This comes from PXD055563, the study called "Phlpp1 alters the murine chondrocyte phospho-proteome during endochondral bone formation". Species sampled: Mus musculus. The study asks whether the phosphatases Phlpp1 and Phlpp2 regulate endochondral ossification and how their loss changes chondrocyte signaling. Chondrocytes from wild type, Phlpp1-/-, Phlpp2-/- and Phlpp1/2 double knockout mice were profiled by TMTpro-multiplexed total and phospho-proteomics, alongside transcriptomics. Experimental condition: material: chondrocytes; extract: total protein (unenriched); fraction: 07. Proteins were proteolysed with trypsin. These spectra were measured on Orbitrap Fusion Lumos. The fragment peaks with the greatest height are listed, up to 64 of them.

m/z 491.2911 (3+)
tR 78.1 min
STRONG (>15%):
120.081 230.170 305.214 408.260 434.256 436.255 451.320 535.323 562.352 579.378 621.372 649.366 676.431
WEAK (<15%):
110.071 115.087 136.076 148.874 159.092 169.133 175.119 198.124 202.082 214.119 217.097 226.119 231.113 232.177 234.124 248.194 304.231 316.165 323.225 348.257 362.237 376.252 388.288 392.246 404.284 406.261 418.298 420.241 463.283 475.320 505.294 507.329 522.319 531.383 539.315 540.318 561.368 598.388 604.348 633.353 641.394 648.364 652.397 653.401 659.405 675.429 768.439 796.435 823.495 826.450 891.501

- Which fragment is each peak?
    120.081 F immonium
  198.124 internal-PQ-CO
  214.119 internal-VN
  226.119 internal-PQ
  305.214 whole tag
  408.260 a1
  436.255 b1
  451.320 y1
  507.329 a2
  535.323 b2
  561.368 y2-H2O
  562.352 y2-NH3
  579.378 y2
  621.372 a3
  649.366 b3
  659.405 y3-NH3
  676.431 y3
  768.439 a4
  796.435 b4
  823.495 y4

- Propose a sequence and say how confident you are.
  (tmtpro)-MVNFPQK(tmtpro) 0.98

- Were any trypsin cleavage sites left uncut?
  No.

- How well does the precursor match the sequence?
  The error is 0.0 ppm, given a calculated m/z of 491.2911.

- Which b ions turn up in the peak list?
  b1, b2, b3 and b4.